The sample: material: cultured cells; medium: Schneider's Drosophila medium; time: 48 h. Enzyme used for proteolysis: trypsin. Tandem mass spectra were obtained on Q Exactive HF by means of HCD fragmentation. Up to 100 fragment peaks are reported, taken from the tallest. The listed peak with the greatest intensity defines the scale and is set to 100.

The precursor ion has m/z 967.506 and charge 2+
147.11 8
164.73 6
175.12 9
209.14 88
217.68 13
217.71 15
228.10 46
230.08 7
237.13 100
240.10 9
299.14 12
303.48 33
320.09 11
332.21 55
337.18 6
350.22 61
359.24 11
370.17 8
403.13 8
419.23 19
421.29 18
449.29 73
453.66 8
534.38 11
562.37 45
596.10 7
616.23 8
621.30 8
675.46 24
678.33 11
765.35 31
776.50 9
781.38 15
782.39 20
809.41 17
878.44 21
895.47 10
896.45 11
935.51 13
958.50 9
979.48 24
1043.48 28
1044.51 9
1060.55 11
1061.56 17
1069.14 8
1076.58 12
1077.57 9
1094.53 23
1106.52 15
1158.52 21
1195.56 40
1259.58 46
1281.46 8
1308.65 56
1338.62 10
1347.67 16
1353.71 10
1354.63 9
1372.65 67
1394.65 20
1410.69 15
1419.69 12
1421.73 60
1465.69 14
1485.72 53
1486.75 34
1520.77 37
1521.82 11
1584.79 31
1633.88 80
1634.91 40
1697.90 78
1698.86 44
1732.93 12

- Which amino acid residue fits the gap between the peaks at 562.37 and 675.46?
  They sit 113.09 apart, and that matches leucine or isoleucine (L/I) (residue mass 113.08).

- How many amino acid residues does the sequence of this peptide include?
  The peptide is 17 residues long.

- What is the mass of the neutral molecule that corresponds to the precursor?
  A neutral mass of 1932.997 Da follows from (m/z − 1.00728) × 2.

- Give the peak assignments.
  237.13 = b2, 209.14 = a2, 1633.88 = y15-CH4SO, 1697.90 = y15, 449.29 = b4, 1372.65 = y12, 350.22 = b3, 1421.73 = y13-CH4SO, 1308.65 = y12-CH4SO, 332.21 = b3-H2O, 1485.72 = y13, 1259.58 = y11, 562.37 = b5, 1195.56 = y11-CH4SO, 1584.79 = y14, 1043.48 = y9, 979.48 = y9-CH4SO, 675.46 = b6, 1158.52 = y10, 878.44 = y8-H2O, 421.29 = a4, 809.41 = y7, 935.51 = precursor-CH4SO++, 896.45 = y8, 534.38 = a5, 359.24 = y3, 958.50 = precursor-H2O++, 776.50 = b7, 175.12 = y1, 1354.63 = y12-H2O

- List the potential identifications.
  HVLVILTDM(+15.99)SSYAEALR
Match probability: 0.99

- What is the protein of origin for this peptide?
  V-type proton ATPase subunit B (Vha55, P31409), residues 272 to 288.

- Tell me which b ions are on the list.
  b2, b3, b4, b5, b6 and b7.